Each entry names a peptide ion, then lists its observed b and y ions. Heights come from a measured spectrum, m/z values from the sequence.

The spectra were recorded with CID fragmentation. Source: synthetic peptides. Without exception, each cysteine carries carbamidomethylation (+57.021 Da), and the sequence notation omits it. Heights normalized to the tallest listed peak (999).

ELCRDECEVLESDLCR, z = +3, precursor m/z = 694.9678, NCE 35
243.134: 40 b2+ | 335.150: 140 y2+ | 390.171: 30 y6++
446.713: 130 y7++ | 448.234: 230 y3+ | 482.187: 20 b7++
496.247: 50 y8++ | 546.708: 240 b8++ | 559.266: 10 b4+
560.769: 20 y9++ | 563.261: 370 y4+ | 596.242: 559 b9++
640.784: 20 y10++ | 650.293: 799 y5+ | 652.784: 999 b10++
674.293: 20 b5+ | 717.305: 649 b11++ | 760.821: 529 b12++
779.335: 899 y6+ | 803.335: 30 b6+ | 818.335: 370 b13++
840.869: 10 y13++ | 874.877: 210 b14++ | 892.419: 559 y7+
920.885: 50 y14++ | 954.892: 260 b15++ | 963.366: 30 b7+
991.488: 50 y8+ | 1092.408: 90 b8+ | 1120.530: 20 y9+
1191.477: 190 b9+ | 1304.561: 30 b10+

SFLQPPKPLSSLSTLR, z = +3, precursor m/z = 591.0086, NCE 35
235.108: 50 b2+ | 348.192: 70 b3+ | 389.251: 30 y3+
476.283: 230 y4+ | 487.287: 10 y9++ | 573.303: 30 b5+
648.372: 999 b12++ | 676.399: 20 y6+ | 691.888: 30 b13++
712.417: 120 y13++ | 763.431: 20 y7+ | 768.959: 180 y14++

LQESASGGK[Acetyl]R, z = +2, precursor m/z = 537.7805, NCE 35
175.119: 20 y1+ | 242.150: 380 b2+ | 345.224: 40 y2+
352.688: 10 y7++ | 371.193: 180 b3+ | 402.246: 100 y3+
417.209: 20 y8++ | 458.225: 70 b4+ | 459.267: 350 y4+
481.239: 90 y9++ | 529.262: 490 b5+ | 546.299: 500 y5+
616.294: 90 b6+ | 617.337: 210 y6+ | 673.315: 30 b7+
704.369: 370 y7+ | 833.411: 999 y8+ | 900.442: 30 b9+

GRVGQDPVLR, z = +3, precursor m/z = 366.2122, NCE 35
175.119: 30 y1+ | 214.130: 30 b2+ | 242.666: 999 y4++
249.643: 110 b5++ | 288.203: 160 y2+ | 300.179: 180 y5++
307.156: 609 b6++ | 313.198: 20 b3+ | 355.683: 80 b7++
387.271: 130 y3+ | 405.217: 120 b8++ | 442.253: 20 y8++
461.759: 30 b9++ | 484.324: 809 y4+ | 498.278: 90 b5+
599.351: 120 y5+ | 613.305: 350 b6+